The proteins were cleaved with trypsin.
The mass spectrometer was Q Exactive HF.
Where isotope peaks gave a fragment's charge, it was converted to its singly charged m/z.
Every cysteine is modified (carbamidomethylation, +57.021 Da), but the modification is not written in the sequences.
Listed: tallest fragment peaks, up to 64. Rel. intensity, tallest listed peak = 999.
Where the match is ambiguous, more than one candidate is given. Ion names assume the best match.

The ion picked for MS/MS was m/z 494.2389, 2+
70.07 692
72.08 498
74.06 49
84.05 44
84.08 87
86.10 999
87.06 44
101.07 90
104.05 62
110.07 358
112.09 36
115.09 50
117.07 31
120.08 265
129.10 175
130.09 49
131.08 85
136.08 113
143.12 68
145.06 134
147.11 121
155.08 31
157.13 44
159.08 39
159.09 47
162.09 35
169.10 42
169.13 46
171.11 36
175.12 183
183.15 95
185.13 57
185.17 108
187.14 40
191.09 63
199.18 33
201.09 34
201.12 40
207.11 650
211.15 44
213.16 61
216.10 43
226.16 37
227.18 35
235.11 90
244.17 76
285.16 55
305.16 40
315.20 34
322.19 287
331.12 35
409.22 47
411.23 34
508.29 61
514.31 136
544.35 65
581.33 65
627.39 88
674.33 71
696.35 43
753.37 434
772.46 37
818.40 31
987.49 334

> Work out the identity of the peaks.
175.12 -> y1, 322.19 -> y2, 409.22 -> y3, 508.29 -> y4, 696.35 -> y6, 753.37 -> y7, 235.11 -> b2, 305.16 -> y2-NH3, 207.11 -> a2, 72.08 -> immonium V, 104.05 -> immonium M, 112.09 -> immonium R-NH3, 120.08 -> immonium F

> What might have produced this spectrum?
SFGGMVSFR (prob. 0.99)

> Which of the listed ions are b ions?
b2.

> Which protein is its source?
Cystathionine gamma-synthase (metB1, A0ABY3YZB0), residues 303 to 311.